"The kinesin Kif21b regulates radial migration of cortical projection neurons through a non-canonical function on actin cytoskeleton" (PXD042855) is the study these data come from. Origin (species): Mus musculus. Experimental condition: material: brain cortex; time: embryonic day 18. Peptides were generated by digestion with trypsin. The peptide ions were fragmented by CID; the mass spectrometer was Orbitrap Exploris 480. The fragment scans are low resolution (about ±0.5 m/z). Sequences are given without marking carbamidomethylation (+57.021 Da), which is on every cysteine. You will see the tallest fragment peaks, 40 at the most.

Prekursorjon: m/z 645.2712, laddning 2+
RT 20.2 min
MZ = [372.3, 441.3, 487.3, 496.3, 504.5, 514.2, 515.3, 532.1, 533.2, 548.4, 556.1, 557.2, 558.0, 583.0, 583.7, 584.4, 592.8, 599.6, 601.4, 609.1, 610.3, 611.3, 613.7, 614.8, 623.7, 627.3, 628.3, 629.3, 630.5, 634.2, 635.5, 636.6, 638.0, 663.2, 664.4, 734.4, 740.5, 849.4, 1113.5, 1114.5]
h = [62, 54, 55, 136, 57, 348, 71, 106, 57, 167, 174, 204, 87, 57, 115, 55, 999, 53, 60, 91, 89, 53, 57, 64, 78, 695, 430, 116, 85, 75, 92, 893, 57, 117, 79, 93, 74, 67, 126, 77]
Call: EM[Oxidation]SWIADTYAS 80%; alternatively EMSW[Oxidation]IADTYAS 15%
Localization is not certain.
Taxon: Mus musculus
Precursor neutral mass: 1288.528 Da
What each peak is, taking the likeliest candidate:
prec-H2O²⁺ 636.6
y6 627.3
y5 556.1
b9 1113.5
b5 663.2
b4-H2O 532.1
b6 734.4
b9+i 1114.5
y7 740.5
b7 849.4
y4 441.3